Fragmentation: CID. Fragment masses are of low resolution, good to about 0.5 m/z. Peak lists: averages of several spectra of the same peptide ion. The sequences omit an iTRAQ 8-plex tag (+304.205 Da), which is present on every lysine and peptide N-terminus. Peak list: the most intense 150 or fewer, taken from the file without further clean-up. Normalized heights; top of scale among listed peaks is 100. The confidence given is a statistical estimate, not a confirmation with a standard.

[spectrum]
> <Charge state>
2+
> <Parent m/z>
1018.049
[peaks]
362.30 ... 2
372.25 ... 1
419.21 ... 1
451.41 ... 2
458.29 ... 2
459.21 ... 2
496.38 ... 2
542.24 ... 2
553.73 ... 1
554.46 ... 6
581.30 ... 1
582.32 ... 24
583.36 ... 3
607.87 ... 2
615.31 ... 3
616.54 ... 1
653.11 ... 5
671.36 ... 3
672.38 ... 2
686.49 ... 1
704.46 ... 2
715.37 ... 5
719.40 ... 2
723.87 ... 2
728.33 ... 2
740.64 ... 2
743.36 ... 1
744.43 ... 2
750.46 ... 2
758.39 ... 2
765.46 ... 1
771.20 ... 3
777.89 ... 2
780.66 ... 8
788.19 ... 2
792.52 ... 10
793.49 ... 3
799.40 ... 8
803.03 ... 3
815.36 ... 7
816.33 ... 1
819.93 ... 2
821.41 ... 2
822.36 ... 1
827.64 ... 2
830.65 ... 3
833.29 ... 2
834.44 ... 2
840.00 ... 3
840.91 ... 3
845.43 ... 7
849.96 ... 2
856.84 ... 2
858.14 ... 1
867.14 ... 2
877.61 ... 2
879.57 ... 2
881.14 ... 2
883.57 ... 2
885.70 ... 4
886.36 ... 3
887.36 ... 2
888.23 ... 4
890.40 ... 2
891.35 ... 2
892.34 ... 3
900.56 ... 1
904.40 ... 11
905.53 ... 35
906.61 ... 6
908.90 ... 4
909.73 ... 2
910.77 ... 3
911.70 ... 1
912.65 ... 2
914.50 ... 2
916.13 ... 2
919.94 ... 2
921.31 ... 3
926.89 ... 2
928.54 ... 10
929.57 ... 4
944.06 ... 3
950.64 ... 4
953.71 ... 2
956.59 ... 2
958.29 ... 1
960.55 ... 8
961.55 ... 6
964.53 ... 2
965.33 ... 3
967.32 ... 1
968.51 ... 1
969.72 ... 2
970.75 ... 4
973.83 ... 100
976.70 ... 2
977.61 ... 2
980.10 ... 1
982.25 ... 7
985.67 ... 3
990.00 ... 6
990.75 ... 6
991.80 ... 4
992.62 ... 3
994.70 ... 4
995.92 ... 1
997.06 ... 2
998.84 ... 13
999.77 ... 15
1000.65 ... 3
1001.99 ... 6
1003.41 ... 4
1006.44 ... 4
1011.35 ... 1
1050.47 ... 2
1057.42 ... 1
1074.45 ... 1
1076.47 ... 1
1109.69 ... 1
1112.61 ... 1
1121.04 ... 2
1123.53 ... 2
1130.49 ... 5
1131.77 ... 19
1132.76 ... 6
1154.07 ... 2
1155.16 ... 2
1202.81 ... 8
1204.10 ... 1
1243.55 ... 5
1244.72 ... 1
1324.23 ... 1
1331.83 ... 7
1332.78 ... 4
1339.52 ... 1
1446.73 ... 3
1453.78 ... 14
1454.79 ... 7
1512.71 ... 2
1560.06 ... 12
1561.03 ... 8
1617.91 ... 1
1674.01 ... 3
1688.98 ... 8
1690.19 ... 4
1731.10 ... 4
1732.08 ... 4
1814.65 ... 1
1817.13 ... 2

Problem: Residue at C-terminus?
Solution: A (alanine).

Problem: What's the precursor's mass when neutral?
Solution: 2034.083 Da, i.e. (m/z − 1.00728) × 2.

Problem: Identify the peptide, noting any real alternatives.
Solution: GGYPILIIAEDIEQEA 0.99

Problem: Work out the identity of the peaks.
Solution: y8 at 904.40; y13 at 1453.78; y15 +GY at 1674.01; b3 +GGY at 582.32; b5 +PI at 792.52; b6 +L at 905.53; b8 +II at 1131.77; b9 +A at 1202.81; b10 +E at 1331.83; b12 +DI at 1560.06; b13 +E at 1688.98; b14 +Q at 1817.13; y4-NH3 at 459.21; y7-H2O at 815.36; y8-H2O at 886.36; b3 13C at 583.36; b5 13C at 793.49; b6 13C at 906.61; b8 13C at 1132.76; b10 13C at 1332.78; y13 13C at 1454.79; b12 13C at 1561.03